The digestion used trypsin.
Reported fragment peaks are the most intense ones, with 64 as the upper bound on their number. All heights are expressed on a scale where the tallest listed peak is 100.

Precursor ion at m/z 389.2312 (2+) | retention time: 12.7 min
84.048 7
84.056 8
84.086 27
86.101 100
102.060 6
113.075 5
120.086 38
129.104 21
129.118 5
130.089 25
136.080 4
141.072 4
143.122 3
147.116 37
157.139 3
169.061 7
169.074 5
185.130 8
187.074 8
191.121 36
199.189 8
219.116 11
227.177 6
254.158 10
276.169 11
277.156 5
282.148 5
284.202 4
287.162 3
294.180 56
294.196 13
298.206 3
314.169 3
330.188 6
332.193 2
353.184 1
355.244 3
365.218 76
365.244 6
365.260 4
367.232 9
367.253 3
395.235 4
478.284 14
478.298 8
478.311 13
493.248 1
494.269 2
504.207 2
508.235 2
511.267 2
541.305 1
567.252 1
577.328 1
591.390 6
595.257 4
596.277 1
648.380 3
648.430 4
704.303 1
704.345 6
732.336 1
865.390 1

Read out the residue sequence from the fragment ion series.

The precursor appears at m/z 389.2312 with charge 2+; its neutral mass is 776.448 Da.

y ions, from the C-terminus, starting at water plus a proton (19.018):
y1 147.116: +128.098 = K
y2 294.180: +147.064 = F
y3 365.218: +71.038 = A
y4 478.298: +113.080 = L/I
y5 591.390: +113.092 = L/I
y6 648.430: +57.040 = G
MH+ minus the last y ion: 129.03 = E

Peptide matched to the spectrum: EGLIAFK, computed mass 776.443 Da. These steps cannot tell L from I.

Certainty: 99%
Fragment annotation: y3 at 365.218; y2 at 294.180; y1 at 147.116; y1-NH3 at 130.089; y1-H2O at 129.104; y2-H2O at 276.169; y4 at 478.298; b2 at 187.074; b2-H2O at 169.061; Imm-E-H2O at 84.048; y5 at 591.390; b3-H2O at 282.148; y2-NH3 at 277.156; int GLI at 284.202; y6 at 648.430; b4-H2O at 395.235; int IAF at 332.193